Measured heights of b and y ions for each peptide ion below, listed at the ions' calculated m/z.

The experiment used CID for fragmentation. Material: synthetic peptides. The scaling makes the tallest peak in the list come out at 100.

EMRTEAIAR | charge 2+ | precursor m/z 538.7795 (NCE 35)
- 175.119		53 <y1>
- 246.156		36 <y2>
- 261.090		28 <b2>
- 280.164		22 <y5^2>
- 324.145		7 <b5^2>
- 359.240		15 <y3>
- 416.205		38 <b7^2>
- 417.191		26 <b3>
- 430.277		18 <y4>
- 451.724		19 <b8^2>
- 474.258		46 <y8^2>
- 518.239		100 <b4>
- 559.320		12 <y5>
- 647.282		10 <b5>
- 660.367		24 <y6>
- 718.319		63 <b6>
- 816.469		13 <y7>
- 831.403		50 <b7>
- 902.440		27 <b8>
- 947.509		4 <y8>

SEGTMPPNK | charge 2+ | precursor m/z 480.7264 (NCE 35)
- 147.113		6 <y1>
- 217.082		35 <b2>
- 228.134		1 <y4^2>
- 261.156		5 <y2>
- 274.103		8 <b3>
- 344.178		4 <y6^2>
- 358.208		11 <y3>
- 375.151		13 <b4>
- 437.210		35 <y8^2>
- 455.261		100 <y4>
- 506.192		28 <b5>
- 586.302		46 <y5>
- 603.244		9 <b6>
- 687.349		9 <y6>
- 700.297		2 <b7>
- 744.371		91 <y7>
- 814.340		8 <b8>
- 873.413		1 <y8>

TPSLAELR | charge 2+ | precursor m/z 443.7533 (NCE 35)
- 175.119		2 <y1>
- 199.108		16 <b2>
- 286.140		12 <b3>
- 288.203		28 <y2>
- 301.187		1 <y5^2>
- 344.703		6 <y6^2>
- 393.229		69 <y7^2>
- 399.224		26 <b4>
- 417.246		13 <y3>
- 470.261		3 <b5>
- 488.283		100 <y4>
- 599.304		10 <b6>
- 601.367		16 <y5>
- 688.399		44 <y6>
- 712.388		1 <b7>
- 785.452		2 <y7>

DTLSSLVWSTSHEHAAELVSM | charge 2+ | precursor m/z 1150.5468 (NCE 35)
- 330.166		1 <b3>
- 336.159		1 <y3>
- 417.198		1 <b4>
- 449.243		1 <y4>
- 504.230		1 <b5>
- 562.264		1 <y10^2>
- 578.285		1 <y5>
- 617.314		2 <b6>
- 649.323		1 <y6>
- 656.304		1 <y12^2>
- 716.383		5 <b7>
- 720.360		1 <y7>
- 722.341		1 <b13^2>
- 790.871		6 <b14^2>
- 826.389		7 <b15^2>
- 857.419		3 <y8>
- 861.908		16 <b16^2>
- 902.462		4 <b8>
- 926.429		56 <b17^2>
- 942.451		1 <y17^2>
- 982.971		100 <b18^2>
- 985.967		3 <y18^2>
- 986.461		2 <y9>
- 989.494		2 <b9>
- 1032.505		44 <b19^2>
- 1042.510		1 <y19^2>
- 1076.021		12 <b20^2>
- 1090.542		1 <b10>
- 1093.033		3 <y20^2>
- 1123.520		4 <y10>
- 1177.573		1 <b11>
- 1210.552		3 <y11>
- 1311.600		5 <y12>
- 1314.632		1 <b12>
- 1398.632		12 <y13>
- 1443.675		4 <b13>
- 1580.734		8 <b14>
- 1584.711		16 <y14>
- 1651.771		7 <b15>
- 1683.780		5 <y15>
- 1722.808		5 <b16>
- 1796.864		1 <y16>
- 1851.851		2 <b17>
- 1883.896		1 <y17>
- 1964.935		1 <b18>
- 1970.928		1 <y18>